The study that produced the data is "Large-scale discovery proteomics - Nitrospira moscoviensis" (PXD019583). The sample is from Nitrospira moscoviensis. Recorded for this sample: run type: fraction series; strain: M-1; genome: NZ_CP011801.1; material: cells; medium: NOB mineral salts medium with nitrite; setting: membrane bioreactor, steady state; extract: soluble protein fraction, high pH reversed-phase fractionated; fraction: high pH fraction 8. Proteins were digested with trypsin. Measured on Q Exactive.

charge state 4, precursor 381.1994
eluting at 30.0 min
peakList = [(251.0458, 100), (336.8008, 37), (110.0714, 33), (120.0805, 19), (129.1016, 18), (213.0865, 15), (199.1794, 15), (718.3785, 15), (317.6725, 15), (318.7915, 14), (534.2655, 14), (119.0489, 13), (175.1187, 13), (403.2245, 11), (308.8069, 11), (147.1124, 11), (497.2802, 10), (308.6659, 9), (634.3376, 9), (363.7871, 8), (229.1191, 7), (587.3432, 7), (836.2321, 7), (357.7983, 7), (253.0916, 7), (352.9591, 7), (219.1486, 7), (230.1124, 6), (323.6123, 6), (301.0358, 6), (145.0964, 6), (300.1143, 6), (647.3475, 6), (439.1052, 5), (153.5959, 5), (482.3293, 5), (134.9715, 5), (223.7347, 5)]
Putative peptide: QTSPDIVFHAAAHK
Match confidence: 90%
Modifications: none | Calculated mass: 1520.7736 Da | Matched intensity: 29% | Backbone bonds with an ion: 4 of 13
Assignments: 110.0714 (Imm-H), 120.0805 (Imm-F), 129.1016 (y_1-H2O), 147.1124 (y_1), 213.0865 (b_2-NH3), 230.1124 (b_2), 300.1143 (b_3-NH3), 317.6725 (y_6++), 497.2802 (y_5), 634.3376 (y_6)